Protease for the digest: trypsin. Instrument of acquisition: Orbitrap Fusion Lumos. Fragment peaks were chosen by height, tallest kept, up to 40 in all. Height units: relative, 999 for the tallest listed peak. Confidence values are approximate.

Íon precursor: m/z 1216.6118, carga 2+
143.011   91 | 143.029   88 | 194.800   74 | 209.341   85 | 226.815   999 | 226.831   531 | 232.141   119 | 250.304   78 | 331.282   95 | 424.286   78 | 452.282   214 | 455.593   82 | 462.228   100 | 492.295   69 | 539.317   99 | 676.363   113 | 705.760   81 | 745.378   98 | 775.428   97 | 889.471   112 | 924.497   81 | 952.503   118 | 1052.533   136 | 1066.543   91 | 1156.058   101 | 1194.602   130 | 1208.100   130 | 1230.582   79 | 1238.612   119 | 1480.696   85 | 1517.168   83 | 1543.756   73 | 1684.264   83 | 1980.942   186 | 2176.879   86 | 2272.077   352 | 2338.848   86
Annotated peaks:
y2 +GR: 232.141
y4 +TE: 462.228
y6 +TL: 676.363
y7 +V: 775.428
y8 +N: 889.471
y9 +Y: 1052.533
y10 +W: 1238.612
y12 +NQ: 1480.696
y18: 1980.942
b1 +[TMTpro]-F: 452.282
b2 +S: 539.317
b7: 952.503
b8 +N: 1066.543
b9 +Q: 1194.602
b11 +WY: 1543.756
a1: 424.286
p-NH3 2+: 1208.100
Top candidate: [TMTpro]-FSGGEGINQWYNVTLTEGR - 0.99
Molecular formula: C102[13C]7H163N27[15N]2O34; Error: -0.1 ppm; Cleavages seen: 11 of 18; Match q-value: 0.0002; Measured neutral mass: 2431.209 Da